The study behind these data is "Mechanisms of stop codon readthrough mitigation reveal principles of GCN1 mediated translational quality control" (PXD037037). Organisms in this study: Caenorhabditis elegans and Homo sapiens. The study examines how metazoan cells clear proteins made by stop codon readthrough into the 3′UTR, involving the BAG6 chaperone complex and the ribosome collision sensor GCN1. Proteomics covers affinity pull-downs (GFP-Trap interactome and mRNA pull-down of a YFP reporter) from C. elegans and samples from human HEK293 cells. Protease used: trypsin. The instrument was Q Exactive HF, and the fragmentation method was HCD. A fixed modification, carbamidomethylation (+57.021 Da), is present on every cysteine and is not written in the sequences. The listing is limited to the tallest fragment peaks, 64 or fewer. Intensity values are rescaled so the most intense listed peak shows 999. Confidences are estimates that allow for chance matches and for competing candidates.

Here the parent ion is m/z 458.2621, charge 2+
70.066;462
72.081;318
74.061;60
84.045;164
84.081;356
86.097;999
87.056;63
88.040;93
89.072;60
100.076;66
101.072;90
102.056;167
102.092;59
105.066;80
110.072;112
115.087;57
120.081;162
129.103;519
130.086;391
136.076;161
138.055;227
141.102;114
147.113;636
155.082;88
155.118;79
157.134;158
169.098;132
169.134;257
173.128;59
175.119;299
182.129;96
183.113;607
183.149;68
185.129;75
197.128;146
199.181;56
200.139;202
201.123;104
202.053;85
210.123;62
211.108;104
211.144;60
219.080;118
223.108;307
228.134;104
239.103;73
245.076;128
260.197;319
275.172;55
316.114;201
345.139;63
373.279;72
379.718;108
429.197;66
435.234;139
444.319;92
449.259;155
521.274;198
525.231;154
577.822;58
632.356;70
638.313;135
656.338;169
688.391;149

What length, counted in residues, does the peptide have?
Number of residues: 8.

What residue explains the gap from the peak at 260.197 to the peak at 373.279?
The observed gap, 113.082, agrees with the residue mass of leucine or isoleucine (L/I), 113.084.

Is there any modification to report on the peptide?
The answer is no.

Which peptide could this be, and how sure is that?
QVDEALLK
Match probability: 98%

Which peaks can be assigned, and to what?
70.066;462 ?
72.081;318 imm(V)
74.061;60 ?
84.045;164 imm(E-H2O)
84.081;356 imm(K-NH3)
86.097;999 imm(L/I)
87.056;63 ?
88.040;93 imm(D)
89.072;60 ?
100.076;66 ?
101.072;90 a1
102.056;167 imm(E)
102.092;59 ?
105.066;80 ?
110.072;112 ?
115.087;57 ?
120.081;162 ?
129.103;519 y1-H2O
130.086;391 y1-NH3
136.076;161 ?
138.055;227 ?
141.102;114 ?
147.113;636 y1
155.082;88 ?
155.118;79 ?
157.134;158 ?
169.098;132 ?
169.134;257 ?
173.128;59 ?
175.119;299 ?
182.129;96 ?
183.113;607 ?
183.149;68 ?
185.129;75 ?
197.128;146 ?
199.181;56 ?
200.139;202 a2
201.123;104 ?
202.053;85 ?
210.123;62 b2-H2O
211.108;104 b2-NH3
211.144;60 ?
219.080;118 ?
223.108;307 ?
228.134;104 b2
239.103;73 ?
245.076;128 ?
260.197;319 y2
275.172;55 ?
316.114;201 internal-DEA
345.139;63 ?
373.279;72 y3
379.718;108 ?
429.197;66 internal-DEAL
435.234;139 ?
444.319;92 y4
449.259;155 p-H2O++
521.274;198 ?
525.231;154 b5-H2O
577.822;58 ?
632.356;70 ?
638.313;135 b6-H2O
656.338;169 ?
688.391;149 y6

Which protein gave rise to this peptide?
PCI domain-containing protein (rpn-5, Q19324, Caenorhabditis elegans), residues 46 to 53.